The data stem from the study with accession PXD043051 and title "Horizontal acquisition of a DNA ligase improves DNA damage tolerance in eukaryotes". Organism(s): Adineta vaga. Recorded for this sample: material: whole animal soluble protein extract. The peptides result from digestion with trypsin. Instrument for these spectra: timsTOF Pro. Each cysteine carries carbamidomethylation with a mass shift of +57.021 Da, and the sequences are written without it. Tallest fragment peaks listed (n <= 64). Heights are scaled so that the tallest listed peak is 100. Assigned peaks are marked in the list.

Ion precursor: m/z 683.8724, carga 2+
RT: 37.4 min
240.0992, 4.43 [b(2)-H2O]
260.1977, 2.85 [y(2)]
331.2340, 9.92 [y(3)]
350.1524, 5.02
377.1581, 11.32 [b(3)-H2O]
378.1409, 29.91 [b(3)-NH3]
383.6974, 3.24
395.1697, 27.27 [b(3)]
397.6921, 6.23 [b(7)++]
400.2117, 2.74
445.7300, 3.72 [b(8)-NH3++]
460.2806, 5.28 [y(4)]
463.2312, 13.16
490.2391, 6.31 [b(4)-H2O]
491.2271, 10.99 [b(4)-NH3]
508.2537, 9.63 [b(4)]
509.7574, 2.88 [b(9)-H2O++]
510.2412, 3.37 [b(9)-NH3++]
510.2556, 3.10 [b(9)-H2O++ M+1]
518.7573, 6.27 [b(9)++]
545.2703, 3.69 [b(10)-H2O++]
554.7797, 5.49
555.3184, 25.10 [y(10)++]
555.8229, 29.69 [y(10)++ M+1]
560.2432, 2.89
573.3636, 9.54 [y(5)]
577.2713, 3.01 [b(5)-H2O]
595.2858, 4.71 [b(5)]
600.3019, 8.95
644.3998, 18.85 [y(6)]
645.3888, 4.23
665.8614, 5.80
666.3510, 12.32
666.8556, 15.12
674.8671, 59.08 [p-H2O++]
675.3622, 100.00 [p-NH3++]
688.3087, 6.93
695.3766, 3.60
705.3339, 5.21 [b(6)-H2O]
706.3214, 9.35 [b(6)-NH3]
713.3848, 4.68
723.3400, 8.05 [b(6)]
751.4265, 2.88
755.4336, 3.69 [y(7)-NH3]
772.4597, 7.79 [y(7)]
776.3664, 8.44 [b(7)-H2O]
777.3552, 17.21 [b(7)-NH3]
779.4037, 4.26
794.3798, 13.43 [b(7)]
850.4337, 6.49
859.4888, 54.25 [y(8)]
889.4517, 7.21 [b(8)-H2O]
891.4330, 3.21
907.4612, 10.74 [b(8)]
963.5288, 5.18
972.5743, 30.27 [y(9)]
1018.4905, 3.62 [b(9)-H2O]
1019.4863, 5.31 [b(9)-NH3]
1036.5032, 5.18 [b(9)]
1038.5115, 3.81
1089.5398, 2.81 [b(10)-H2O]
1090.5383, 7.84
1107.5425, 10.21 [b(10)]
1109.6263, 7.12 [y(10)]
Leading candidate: QEHISQALEALK - 99%
PTMs: none
Calculated monoisotopic mass: 1365.7252 Da
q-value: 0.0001